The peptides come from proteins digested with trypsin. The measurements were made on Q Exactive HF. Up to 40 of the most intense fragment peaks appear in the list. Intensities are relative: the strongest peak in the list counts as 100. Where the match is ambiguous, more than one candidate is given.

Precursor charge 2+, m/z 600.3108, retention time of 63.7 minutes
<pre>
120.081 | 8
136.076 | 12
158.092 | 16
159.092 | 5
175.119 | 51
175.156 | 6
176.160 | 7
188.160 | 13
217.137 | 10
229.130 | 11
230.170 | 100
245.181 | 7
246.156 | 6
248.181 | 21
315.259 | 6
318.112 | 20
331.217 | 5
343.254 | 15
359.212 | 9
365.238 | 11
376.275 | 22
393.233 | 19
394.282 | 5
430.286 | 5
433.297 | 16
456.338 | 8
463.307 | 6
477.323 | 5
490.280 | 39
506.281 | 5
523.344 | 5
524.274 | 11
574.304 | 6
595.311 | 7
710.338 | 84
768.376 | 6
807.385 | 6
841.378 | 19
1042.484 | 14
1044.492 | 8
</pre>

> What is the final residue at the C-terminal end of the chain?
The residue is arginine (R).

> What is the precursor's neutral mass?
Neutral mass: 1198.607 Da; formula: (m/z − 1.00728) × 2.

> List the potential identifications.
[TMT6plex]-YMADMIAR
Confidence in the match: high

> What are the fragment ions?
136.076  immonium Y
158.092  y1-NH3
175.119  y1
229.130  y2-NH3
230.170  intact tag
246.156  y2
318.112  internal MAD
365.238  a1
393.233  b1
490.280  y4
524.274  b2
595.311  b3
710.338  b4
807.385  y7
841.378  b5

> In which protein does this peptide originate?
Carboxymethylenebutenolidase homolog (Cmbl, Q8R1G2), residues 61 to 68.